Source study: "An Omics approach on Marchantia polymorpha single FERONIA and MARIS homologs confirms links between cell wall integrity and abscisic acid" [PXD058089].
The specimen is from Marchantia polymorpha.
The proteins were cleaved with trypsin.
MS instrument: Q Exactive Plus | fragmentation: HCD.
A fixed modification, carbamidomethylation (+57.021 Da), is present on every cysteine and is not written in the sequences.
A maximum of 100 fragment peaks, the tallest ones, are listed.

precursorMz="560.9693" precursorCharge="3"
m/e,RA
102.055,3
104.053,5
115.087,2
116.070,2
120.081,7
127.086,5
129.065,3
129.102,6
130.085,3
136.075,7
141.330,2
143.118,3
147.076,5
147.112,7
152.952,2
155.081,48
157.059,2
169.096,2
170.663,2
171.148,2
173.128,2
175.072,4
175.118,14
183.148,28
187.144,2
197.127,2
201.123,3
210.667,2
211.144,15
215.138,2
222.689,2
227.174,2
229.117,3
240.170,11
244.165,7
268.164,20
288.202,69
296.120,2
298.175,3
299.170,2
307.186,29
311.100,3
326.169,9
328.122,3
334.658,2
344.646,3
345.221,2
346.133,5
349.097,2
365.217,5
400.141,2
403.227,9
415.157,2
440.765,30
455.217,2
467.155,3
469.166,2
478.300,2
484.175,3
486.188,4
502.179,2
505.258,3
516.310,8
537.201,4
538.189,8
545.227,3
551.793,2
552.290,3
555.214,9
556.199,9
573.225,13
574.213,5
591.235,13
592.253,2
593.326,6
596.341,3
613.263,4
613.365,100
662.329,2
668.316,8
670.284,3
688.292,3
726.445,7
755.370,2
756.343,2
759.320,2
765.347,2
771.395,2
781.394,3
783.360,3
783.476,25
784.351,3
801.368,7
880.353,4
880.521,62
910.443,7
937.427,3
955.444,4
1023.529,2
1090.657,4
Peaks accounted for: 175.118 -> y(1) +R | 288.202 -> y(2) +L | 403.227 -> y(3) +D | 516.310 -> y(4) +I | 613.365 -> y(5) +P | 307.186 -> y(5)++ | 726.445 -> y(6) +L | 783.476 -> y(7) +G | 880.521 -> y(8) +P | 440.765 -> y(8)++ | 1090.657 -> y(10) +PL | 175.072 -> b(2) +SS | 346.133 -> b(4) +NG | 591.235 -> b(7) +SSA | 688.292 -> b(8) +P | 801.368 -> b(9) +L | 955.444 -> b(11) +PG | 596.341 -> y(5)-NH3 | 157.059 -> b(2)-H2O | 328.122 -> b(4)-H2O | 415.157 -> b(5)-H2O | 573.225 -> b(7)-H2O | 574.213 -> b(7)-NH3 | 783.360 -> b(9)-H2O | 784.351 -> b(9)-NH3 | 937.427 -> b(11)-H2O | 147.076 -> a(2) | 127.086 -> internal PG-CO | 155.081 -> internal PG | 169.096 -> internal AP | 183.148 -> internal PL-CO | 201.123 -> internal ID-CO | 211.144 -> internal PL | 229.117 -> internal ID | 268.164 -> internal LPG | 326.169 -> internal PID | 365.217 -> internal PLPG | 478.300 -> internal PLPGL | 593.326 -> internal PGLPID
Shortlist:
1. SSNGSSAPLPGLPIDLR (99%)
Modifications: none
Matched intensity: 73%
Bonds covered: 12 of 16
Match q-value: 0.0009
Measured neutral mass: 1679.886 Da
Specificity: one end was not made by the enzyme